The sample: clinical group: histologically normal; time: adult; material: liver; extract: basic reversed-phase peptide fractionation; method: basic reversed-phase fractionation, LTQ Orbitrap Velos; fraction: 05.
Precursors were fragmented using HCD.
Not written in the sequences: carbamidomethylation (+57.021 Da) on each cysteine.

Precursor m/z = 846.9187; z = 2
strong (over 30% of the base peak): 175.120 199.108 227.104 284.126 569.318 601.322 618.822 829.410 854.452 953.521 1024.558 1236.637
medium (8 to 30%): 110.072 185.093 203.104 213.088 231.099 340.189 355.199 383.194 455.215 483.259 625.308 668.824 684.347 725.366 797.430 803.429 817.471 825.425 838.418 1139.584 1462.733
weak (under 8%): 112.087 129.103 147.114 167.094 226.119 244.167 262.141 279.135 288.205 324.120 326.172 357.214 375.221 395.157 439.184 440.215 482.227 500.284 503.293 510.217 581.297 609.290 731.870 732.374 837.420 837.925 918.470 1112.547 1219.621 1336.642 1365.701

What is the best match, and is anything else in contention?
- TEPEPDAVGLDSGHIR (firm, 99%)

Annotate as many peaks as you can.
| m/z | ion |
|---|---|
| 110.072 | immonium H |
| 112.087 | immonium R-NH3 |
| 175.120 | y1 |
| 199.108 | internal EP-CO |
| 203.104 | a2 |
| 213.088 | b2-H2O |
| 227.104 | internal EP |
| 231.099 | b2 |
| 284.126 | internal PDA |
| 288.205 | y2 |
| 383.194 | internal PDAV |
| 439.184 | b4-H2O |
| 440.215 | internal PDAVG |
| 569.318 | y5 |
| 609.290 | internal PEPDAV |
| 618.822 | y12^2 |
| 684.347 | y6 |
| 731.870 | y14^2 |
| 732.374 | y14^2 13C |
| 797.430 | y7 |
| 837.420 | y8-NH3 |
| 854.452 | y8 |
| 953.521 | y9 |
| 1024.558 | y10 |
| 1139.584 | y11 |
| 1219.621 | y12-NH3 |
| 1236.637 | y12 |
| 1462.733 | y14 |

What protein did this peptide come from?
Thiosulfate sulfurtransferase (TST, Q16762), residues 191 to 206.

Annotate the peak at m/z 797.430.
m/z 797.430 = y7; the last 7 residues (LDSGHIR), charge 1+.